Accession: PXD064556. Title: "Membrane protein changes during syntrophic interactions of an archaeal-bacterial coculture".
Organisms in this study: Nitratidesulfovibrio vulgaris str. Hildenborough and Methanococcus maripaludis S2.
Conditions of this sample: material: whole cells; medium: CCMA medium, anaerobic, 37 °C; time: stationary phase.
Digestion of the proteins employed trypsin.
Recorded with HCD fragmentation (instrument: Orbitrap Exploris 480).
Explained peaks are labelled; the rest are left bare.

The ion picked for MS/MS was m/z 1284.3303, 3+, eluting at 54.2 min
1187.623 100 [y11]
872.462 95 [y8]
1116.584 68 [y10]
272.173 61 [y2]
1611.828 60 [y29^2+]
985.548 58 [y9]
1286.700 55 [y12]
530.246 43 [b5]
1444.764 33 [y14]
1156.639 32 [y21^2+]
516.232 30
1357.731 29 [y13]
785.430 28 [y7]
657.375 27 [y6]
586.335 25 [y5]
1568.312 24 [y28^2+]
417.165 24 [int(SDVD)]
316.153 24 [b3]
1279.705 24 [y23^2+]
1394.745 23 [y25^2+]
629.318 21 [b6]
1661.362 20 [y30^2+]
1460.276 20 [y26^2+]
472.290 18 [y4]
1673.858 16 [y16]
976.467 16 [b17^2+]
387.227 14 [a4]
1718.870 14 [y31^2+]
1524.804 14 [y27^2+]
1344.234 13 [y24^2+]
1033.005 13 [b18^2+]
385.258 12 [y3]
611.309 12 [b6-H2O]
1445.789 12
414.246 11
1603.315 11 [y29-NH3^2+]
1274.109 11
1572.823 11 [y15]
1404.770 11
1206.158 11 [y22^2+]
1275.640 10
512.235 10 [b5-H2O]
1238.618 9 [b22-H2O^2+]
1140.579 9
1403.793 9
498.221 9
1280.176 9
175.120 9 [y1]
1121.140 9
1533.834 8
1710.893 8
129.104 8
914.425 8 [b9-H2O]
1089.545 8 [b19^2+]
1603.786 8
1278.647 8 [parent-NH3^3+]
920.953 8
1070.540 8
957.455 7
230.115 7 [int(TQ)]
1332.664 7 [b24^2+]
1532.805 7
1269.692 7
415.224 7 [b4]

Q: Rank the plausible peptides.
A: ISDVDVSSEMTEFVRQQILTQSAVAMLSQANSLPR
Probability: 99%

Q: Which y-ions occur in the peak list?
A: y1, y2, y3, y4, y5, y6, y7, y8, y9, y10, y11, y12, y13, y14, y15, y16, y21, y22, y23, y24, y25, y26, y27, y28, y29, y30 and y31.